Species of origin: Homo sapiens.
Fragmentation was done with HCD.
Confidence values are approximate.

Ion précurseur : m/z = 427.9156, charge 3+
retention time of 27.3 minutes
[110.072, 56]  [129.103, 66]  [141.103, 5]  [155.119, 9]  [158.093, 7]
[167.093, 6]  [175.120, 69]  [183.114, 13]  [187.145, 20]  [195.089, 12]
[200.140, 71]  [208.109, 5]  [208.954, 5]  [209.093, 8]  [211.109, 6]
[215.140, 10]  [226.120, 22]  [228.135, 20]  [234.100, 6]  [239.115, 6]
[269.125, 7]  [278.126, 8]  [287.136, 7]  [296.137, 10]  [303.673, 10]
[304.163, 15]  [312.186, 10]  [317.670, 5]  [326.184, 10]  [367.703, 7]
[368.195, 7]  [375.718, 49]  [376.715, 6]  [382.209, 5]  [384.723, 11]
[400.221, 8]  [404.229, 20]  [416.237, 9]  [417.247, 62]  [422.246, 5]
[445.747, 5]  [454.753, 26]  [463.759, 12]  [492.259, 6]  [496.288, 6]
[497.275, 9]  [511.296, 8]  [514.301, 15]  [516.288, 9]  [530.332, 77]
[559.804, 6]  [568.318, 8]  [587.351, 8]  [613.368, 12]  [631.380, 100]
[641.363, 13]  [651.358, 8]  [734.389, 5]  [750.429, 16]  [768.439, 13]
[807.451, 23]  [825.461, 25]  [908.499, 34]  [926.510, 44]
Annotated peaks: y5 at 631.380, y4 at 530.332, internal NI-CO at 200.140, y1 at 175.120, y3 at 417.247, imm H at 110.072, y6-H2O 2+ at 375.718, y8 at 926.510, y8-H2O at 908.499, y8-H2O 2+ at 454.753, y7 at 825.461, y7-H2O at 807.451, b2-NH3 at 226.120, internal NI at 228.135, internal IT-CO at 187.145, y7-H2O 2+ at 404.229, y6-H2O at 750.429, b5 at 514.301, y2 at 304.163, y6 at 768.439, y5-H2O at 613.368, internal GH at 195.089, y8 2+ at 463.759, y6 2+ at 384.723, internal IT at 215.140, internal TGH at 296.137, b6 2+ at 326.184, b5-NH3 at 497.275, y9-H2O 2+ at 511.296, y10-H2O 2+ at 568.318, y3-NH3 at 400.221, internal TGH-H2O at 278.126, b6 at 651.358, y2-NH3 at 287.136, b7-NH3 2+ at 368.195, b7-H2O 2+ at 367.703, y1-NH3 at 158.093, b5-H2O at 496.288, internal GH-CO at 167.093, internal HT at 239.115, b6-NH3 2+ at 317.670
Peptide matches:
  KNITGHTLLER (confidence 99%)
Modifications: none
Mass error: +3.8 ppm
Bonds covered: 8 of 10
Protein: Malonate--CoA ligase ACSF3, mitochondrial (ACSF3, Q4G176)
Residues: 344-354
Taxon: Homo sapiens
Residues whose order the peaks leave open: K1-I3